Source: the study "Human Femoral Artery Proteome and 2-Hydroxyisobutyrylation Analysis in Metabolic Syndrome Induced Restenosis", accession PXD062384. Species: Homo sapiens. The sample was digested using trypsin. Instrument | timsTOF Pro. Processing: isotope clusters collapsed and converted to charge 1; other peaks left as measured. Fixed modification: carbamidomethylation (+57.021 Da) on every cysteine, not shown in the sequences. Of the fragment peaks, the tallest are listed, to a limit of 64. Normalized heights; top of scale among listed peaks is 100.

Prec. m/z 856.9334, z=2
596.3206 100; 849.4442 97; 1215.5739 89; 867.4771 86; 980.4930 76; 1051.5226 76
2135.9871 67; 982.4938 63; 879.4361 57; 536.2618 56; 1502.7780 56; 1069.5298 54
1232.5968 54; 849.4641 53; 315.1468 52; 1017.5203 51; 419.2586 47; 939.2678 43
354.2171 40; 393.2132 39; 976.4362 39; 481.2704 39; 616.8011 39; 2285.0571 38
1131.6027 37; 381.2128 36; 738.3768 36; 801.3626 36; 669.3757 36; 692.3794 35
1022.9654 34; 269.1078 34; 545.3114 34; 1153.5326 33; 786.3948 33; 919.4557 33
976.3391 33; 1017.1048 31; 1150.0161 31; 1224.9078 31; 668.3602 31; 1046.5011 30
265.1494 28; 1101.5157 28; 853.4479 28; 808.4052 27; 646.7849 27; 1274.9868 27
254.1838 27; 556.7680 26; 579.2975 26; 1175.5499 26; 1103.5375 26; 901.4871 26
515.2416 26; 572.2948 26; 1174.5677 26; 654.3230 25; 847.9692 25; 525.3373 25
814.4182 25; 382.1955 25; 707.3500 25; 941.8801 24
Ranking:
1. WQPAIATVDSYVISY (99%)
Modified residues: none
Molecular formula: C81H117N17O24
Mass error: +3.8 ppm
Matched intensity: 30%
Backbone bonds with an ion: 9 of 14
Source protein: Tenascin (TNC, P24821)
Protein positions: 1819-1833
Taxon: Homo sapiens
Order not shown by the fragments: W1-Q2, P3-I5, T7-V8, S14-Y15
Fragment ions: [(269.11, "y(2) +SY"), (382.20, "y(3) +I"), (481.27, "y(4) +V"), (1046.50, "y(9)"), (315.15, "b(2) +WQ"), (596.32, "b(5) +PAI"), (867.48, "b(8) +ATV"), (982.49, "b(9) +D"), (1069.53, "b(10) +S"), (1232.60, "b(11) +Y"), (579.30, "b(5)-NH3"), (849.46, "b(8)-H2O"), (1051.52, "b(10)-H2O"), (1215.57, "b(11)-NH3")]